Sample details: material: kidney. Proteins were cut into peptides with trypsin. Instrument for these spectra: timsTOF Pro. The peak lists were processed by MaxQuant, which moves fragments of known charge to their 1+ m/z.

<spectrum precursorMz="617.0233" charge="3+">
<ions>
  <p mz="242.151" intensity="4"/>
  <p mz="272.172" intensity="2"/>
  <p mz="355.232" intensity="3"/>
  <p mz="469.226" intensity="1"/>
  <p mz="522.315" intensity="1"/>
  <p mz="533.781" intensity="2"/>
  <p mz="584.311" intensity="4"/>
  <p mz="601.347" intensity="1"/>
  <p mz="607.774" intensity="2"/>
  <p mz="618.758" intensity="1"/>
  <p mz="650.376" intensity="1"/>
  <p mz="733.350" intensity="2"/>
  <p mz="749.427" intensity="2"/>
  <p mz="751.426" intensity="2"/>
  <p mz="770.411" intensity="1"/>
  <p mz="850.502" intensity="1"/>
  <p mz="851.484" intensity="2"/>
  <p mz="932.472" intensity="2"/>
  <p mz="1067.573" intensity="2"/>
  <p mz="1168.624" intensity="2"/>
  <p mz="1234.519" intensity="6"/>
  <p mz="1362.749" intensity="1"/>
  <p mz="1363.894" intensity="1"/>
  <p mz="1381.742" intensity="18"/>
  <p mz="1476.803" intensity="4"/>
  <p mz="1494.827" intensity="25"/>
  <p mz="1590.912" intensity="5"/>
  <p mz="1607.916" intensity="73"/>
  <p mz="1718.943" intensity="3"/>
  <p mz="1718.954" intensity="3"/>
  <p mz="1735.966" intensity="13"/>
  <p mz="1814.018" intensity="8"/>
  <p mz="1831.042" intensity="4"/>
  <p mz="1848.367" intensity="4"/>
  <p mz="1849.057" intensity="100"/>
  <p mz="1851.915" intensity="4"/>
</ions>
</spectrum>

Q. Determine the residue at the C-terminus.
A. That is arginine (R).

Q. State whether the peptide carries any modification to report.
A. Yes, it is modified: hydroxyisobutyrylation on K5.

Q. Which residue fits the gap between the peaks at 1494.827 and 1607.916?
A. A difference of 113.089 is observed; it matches leucine or isoleucine (L/I), residue mass 113.084.

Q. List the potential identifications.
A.
* IQILK[+86.0368]TSEVTQHLPR | 90%

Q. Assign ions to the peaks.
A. 242.151 b2, 272.172 y2, 355.232 b3, 522.315 y4, 533.781 y9^2+, 584.311 y10^2+, 650.376 y5, 751.426 y6, 850.502 y7, 1381.742 y11, 1476.803 y12-H2O, 1494.827 y12, 1590.912 y13-NH3, 1607.916 y13, 1718.943 y14-NH3, 1735.966 y14, 1849.057 p

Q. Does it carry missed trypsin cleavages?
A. Missed sites: 0.

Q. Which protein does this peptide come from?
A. Tyrosine-protein phosphatase non-receptor type 9 (Ptpn9, O35239), residues 214 to 228.

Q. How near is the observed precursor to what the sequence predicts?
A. Calc. m/z 617.0229, error +0.6 ppm.

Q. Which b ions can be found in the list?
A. b2 and b3.